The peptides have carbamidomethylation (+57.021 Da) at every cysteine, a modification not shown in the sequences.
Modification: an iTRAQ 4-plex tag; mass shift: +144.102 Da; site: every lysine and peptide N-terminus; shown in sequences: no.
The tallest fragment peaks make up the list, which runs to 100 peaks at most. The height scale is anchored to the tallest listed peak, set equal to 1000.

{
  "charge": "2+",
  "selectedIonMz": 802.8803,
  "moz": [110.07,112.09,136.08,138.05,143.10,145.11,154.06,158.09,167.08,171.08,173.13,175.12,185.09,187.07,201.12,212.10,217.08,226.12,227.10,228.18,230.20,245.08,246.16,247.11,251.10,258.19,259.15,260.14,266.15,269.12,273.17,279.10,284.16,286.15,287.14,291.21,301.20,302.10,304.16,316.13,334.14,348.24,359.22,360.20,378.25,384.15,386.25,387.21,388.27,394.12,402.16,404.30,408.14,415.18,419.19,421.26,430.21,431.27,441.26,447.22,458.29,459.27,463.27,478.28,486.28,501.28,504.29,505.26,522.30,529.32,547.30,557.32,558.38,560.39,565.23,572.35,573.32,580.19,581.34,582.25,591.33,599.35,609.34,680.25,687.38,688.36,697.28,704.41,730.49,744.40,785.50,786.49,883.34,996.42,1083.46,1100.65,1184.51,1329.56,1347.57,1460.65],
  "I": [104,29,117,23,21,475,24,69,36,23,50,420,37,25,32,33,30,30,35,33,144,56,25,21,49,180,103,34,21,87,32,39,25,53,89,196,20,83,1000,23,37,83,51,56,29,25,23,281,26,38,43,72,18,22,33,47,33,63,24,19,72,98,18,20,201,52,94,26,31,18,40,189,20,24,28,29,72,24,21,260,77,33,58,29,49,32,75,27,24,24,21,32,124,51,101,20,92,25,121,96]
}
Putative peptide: IYTSIGEDYDER
Match confidence: 0.99
Share of listed intensity explained: 59%; Cleavages seen: 10 of 11; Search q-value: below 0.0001; Source protein: Prohibitin 1 (Phb1, P67778); Order not shown by the fragments: G6-E7
Annotated peaks:
112.09 immonium R-NH3
136.08 immonium Y
145.11 tag ion
158.09 y1-NH3
173.13 internal SI-CO
175.12 y1
187.07 internal GE
201.12 internal SI
217.08 internal ED-CO
230.20 a1
245.08 internal ED
251.10 internal DY-CO
258.19 b1
279.10 internal DY
286.15 y2-H2O
287.14 y2-NH3
302.10 internal GED
304.16 y2
394.12 internal DYD
402.16 y3-NH3
408.14 internal EDY
415.18 internal IGED
419.19 y3
421.26 b2
504.29 b3-H2O
522.30 b3
565.23 y4-NH3
581.34 a4
582.25 y4
591.33 b4-H2O
609.34 b4
680.25 y5-NH3
697.28 y5
704.41 b5-H2O
883.34 y7
996.42 y8
1083.46 y9
1184.51 y10
1329.56 y11-H2O
1347.57 y11

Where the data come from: Source species: Mus musculus. The sample: material: sperm; itraq mix: Cmtm4 knockout and wild type. For digestion, trypsin was used. The experiment used Q Exactive as its mass spectrometer.